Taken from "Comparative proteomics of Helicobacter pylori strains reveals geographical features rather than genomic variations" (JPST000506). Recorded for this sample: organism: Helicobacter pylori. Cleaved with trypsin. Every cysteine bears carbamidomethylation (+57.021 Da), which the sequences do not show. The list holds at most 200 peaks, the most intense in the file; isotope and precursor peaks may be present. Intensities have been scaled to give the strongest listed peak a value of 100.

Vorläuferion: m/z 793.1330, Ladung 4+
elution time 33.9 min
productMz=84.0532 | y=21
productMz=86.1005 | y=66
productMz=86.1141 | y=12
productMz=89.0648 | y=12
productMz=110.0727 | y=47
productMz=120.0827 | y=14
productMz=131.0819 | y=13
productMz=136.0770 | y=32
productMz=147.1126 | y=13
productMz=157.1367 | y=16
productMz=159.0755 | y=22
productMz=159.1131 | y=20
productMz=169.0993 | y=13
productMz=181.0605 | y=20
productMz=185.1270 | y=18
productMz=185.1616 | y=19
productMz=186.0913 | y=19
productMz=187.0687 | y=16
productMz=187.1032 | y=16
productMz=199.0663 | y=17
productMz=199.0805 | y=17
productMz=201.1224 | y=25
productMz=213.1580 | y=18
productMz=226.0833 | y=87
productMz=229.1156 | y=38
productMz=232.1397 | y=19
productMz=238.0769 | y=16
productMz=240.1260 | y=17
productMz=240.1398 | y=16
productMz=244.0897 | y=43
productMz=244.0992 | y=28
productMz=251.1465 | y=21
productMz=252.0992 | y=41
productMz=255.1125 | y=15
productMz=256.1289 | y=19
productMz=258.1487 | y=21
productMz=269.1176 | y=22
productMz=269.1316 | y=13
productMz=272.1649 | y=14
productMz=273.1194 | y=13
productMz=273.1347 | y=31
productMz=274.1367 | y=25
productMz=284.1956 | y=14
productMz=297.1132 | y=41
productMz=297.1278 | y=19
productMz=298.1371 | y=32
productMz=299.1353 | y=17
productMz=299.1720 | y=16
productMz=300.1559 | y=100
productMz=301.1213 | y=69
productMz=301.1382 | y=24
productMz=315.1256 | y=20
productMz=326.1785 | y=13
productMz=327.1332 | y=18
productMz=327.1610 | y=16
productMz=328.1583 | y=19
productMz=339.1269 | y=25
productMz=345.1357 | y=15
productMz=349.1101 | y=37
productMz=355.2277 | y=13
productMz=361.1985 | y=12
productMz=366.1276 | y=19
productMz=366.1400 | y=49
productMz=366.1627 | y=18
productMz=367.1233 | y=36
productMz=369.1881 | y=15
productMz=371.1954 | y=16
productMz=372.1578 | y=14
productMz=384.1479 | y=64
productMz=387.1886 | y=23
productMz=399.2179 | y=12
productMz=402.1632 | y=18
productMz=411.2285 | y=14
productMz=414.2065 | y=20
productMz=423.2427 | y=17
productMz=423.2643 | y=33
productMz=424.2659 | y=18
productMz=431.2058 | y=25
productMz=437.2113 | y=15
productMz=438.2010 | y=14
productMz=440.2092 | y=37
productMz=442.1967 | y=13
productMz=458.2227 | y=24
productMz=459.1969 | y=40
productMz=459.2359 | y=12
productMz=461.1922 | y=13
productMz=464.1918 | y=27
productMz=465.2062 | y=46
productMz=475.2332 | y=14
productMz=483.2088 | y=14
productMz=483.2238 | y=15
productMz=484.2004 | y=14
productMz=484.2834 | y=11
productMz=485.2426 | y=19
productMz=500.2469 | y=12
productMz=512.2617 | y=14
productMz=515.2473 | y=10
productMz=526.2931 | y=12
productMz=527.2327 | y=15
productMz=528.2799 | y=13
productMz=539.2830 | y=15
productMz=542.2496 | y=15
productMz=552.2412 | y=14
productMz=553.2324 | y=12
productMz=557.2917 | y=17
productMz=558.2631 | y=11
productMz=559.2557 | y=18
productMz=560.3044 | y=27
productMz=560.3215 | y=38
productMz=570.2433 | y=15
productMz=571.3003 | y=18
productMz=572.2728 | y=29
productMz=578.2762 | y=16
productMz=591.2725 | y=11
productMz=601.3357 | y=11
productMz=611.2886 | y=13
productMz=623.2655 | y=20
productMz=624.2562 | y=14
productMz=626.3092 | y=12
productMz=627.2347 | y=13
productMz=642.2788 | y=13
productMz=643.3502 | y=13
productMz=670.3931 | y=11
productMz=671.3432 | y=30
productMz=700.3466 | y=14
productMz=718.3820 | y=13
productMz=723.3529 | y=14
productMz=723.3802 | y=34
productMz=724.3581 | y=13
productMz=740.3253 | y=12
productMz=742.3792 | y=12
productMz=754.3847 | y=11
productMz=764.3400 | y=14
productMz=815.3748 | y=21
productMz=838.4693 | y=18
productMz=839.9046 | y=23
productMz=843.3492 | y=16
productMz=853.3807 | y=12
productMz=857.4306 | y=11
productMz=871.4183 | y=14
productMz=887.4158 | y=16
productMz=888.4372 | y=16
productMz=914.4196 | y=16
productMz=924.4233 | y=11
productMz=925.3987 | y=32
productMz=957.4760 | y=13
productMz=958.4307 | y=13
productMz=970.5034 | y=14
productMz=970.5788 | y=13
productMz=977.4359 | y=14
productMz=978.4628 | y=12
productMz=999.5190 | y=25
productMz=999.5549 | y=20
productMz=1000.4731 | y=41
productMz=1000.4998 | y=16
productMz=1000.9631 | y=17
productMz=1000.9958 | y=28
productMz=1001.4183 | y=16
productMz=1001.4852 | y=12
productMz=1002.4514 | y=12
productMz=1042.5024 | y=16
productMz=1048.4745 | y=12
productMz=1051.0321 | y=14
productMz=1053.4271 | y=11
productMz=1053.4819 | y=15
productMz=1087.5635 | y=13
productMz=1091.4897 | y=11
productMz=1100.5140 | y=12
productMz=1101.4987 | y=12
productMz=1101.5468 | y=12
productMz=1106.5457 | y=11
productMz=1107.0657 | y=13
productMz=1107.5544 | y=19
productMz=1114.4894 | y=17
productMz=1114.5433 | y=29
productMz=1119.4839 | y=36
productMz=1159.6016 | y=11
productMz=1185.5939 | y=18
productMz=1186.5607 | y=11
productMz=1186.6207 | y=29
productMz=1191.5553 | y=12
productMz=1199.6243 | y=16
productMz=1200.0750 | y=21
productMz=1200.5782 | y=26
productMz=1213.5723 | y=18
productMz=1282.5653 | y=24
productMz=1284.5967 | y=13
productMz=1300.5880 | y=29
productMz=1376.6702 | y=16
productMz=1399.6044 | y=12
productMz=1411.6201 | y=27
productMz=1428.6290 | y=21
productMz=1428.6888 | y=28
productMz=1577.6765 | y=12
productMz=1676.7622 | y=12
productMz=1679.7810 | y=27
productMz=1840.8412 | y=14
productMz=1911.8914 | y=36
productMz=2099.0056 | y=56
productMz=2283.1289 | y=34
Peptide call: ENASVSAIDALVSAYHLQDADLYYHYLK, almost certain
Mods: none; Molecular formula: C144H213N35O46; Monoisotopic mass: 3168.5404 Da; Precursor error: -11.8 ppm; Measured neutral mass: 3168.503 Da; Order not fixed by the main ion series: E1-N2, V5-D9, S13-Y15, H16-L17, L22-Y23, Y26-L27
Assignments: 110.07: immonium H; 136.08: immonium Y; 147.11: y1; 226.08: b2-H2O; 244.09: b2; 256.13: internal-SVS-H2O; 273.12: internal-NAS; 274.14: internal-SVS; 284.20: internal-ALV; 297.11: b3-H2O; 300.16: internal-AID; 315.13: b3; 384.15: b4-H2O; 399.22: internal-DALV; 402.16: b4; 423.26: y3; 424.27: y3 13C; 459.20: internal-SAYH; 464.19: internal-YYH; 483.21: b5-H2O; 484.20: b5-NH3; 560.32: y4; 570.24: b6-H2O; 642.28: b7-NH3; 700.35: y17³⁺; 723.38: y5; 839.90: y13²⁺; 871.42: b17²⁺; 887.42: b9; 958.43: b10; 999.52: y7; 1000.47: y16²⁺; 1106.55: y18²⁺; 1114.54: y8; 1185.59: y9; 1300.59: y10; 1411.62: y11-NH3; 1428.69: y11; 2099.01: y17; 2283.13: y19